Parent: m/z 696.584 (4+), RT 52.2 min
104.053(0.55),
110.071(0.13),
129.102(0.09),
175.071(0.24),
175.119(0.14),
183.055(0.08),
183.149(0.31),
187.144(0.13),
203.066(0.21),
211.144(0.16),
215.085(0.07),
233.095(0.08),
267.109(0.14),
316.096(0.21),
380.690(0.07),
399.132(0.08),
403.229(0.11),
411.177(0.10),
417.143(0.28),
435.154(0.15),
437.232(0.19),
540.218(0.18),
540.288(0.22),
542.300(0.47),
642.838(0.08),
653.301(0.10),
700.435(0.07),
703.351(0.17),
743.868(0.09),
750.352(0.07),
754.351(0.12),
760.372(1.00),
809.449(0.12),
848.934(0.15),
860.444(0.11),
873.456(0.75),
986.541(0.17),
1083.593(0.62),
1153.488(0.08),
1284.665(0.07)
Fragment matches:
y(1) +R: 175.119
y(3) +VE: 403.229
y(4) +H: 540.288
y(5) +Y: 703.351
y(6) +G: 760.372
y(6)(2+): 380.690
y(7) +L: 873.456
y(7)(2+): 437.232
y(8) +I: 986.541
y(9) +P: 1083.593
y(9)(2+): 542.300
y(12) +GGS: 1284.665
y(12)(2+): 642.838
y(14)(2+) +SD: 743.868
y(16)(2+) +PL: 848.934
b(2) +DS: 203.066
b(4) +MT: 435.154
b(3)-18: 316.096
b(4)-18: 417.143
a(2): 175.071
int PL-28: 183.149
int PL: 211.144
int MT-18: 215.085
int MT: 233.095
int HE: 267.109
int SWH: 411.177
int SWHE: 540.218
M immonium: 104.053
H immonium: 110.071
Leading candidate: DSMTISWHEPLSDGGSPILGYHVER
Match probability: 99%
Chemical formula: C122H183N33O40S | Bond coverage: 13 of 24 | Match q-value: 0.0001 | Source protein: Titin (TTN, Q8WZ42) | Location: 22200-22224 | Neutral mass: 2782.307 Da | Residues the ladder does not order: D1-S2, M3-T4, I5-E9, P10-L11, S12-D13, G14-S16, V23-E24

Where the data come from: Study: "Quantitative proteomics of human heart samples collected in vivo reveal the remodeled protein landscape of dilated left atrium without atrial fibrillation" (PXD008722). Source species: Homo sapiens. Conditions of this sample: material: right atrium biopsy; clinical group: mitral valve regurgitation; fraction: 8. Digestion of the proteins employed trypsin. Instrument: Q Exactive (fragmentation by HCD).